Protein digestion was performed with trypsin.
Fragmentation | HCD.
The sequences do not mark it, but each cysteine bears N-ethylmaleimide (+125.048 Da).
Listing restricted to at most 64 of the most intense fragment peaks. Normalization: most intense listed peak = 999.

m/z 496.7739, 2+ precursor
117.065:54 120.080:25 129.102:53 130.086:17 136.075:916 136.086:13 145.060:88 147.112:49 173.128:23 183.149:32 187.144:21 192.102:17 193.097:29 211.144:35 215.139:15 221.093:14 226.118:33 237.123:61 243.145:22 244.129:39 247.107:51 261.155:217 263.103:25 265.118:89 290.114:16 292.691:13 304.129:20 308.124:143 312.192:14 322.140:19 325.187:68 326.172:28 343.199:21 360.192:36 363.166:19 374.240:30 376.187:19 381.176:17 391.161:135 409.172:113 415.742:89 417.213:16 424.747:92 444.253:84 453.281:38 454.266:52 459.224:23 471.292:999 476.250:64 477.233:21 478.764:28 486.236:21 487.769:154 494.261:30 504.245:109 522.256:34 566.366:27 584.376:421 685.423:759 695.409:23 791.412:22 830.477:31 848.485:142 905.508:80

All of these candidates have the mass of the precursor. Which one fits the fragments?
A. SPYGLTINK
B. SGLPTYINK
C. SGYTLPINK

Best fit: C
Match counts for b and y ions: 4 for A, 7 for B and 14 for C.

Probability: 99%
Fragment assignments: 147.112 y1, 261.155 y2, 374.240 y3, 471.292 y4, 584.376 y5, 292.691 y5^2, 685.423 y6, 848.485 y7, 424.747 y7^2, 905.508 y8, 145.060 b2, 308.124 b3, 409.172 b4, 522.256 b5, 129.102 y1-H2O, 130.086 y1-NH3, 243.145 y2-H2O, 244.129 y2-NH3, 453.281 y4-H2O, 454.266 y4-NH3, 830.477 y7-H2O, 415.742 y7-H2O^2, 444.253 y8-H2O^2, 290.114 b3-H2O, 391.161 b4-H2O, 504.245 b5-H2O, 117.065 a2, 381.176 a4, 494.261 a5, 487.769 parent-H2O^2, 183.149 int. LP-CO, 187.144 int. TL-CO, 193.097 int. GY-CO, 211.144 int. LP, 215.139 int. TL, 221.093 int. GY, 237.123 int. YT-CO, 247.107 int. YT-H2O, 265.118 int. YT, 304.129 int. GYT-H2O, 312.192 int. TLP, 322.140 int. GYT, 325.187 int. PIN, 136.075 imm Y